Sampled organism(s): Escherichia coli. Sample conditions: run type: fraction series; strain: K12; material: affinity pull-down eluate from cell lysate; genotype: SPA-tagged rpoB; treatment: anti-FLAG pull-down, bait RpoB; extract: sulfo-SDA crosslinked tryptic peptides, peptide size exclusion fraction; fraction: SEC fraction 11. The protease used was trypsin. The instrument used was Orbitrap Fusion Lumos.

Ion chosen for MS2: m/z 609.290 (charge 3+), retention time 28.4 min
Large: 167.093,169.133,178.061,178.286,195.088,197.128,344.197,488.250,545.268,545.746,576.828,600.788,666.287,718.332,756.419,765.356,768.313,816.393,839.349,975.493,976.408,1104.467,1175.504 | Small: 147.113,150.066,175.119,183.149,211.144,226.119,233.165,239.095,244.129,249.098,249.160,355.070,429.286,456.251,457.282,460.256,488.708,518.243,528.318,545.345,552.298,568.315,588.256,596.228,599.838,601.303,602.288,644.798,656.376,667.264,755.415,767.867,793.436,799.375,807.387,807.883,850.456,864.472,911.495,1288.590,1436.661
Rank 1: GHPVFIAQHATATC[Carbamidomethyl]C[Carbamidomethyl]R [high, 99%]
Chemical formula: C77H120N26O22S2
Calculated monoisotopic mass: 1824.8512 Da
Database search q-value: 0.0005
Protein: Uncharacterized protein YneG (yneG, P76148)
Protein's organism: Escherichia coli
Measured neutral mass: 1824.848 Da
Assignments: 167.093 [a2], 169.133 [internal-PV-28], 175.119 [y1], 195.088 [b2], 197.128 [internal-PV], 226.119 [internal-ATA-18], 244.129 [internal-ATA], 344.197 [internal-PVF], 457.282 [internal-PVFI], 460.256 [internal-FIAQ], 488.708 [y8(2+)], 528.318 [internal-PVFIA], 588.256 [y10(2+)], 596.228 [y4], 644.798 [y11(2+)], 656.376 [internal-PVFIAQ], 667.264 [y5], 718.332 [y12(2+)], 767.867 [y13(2+)], 768.313 [y6], 807.387 [y14-18(2+)], 807.883 [y14-17(2+)], 816.393 [y14(2+)], 839.349 [y7], 850.456 [b8], 976.408 [y8], 1104.467 [y9], 1175.504 [y10], 1288.590 [y11]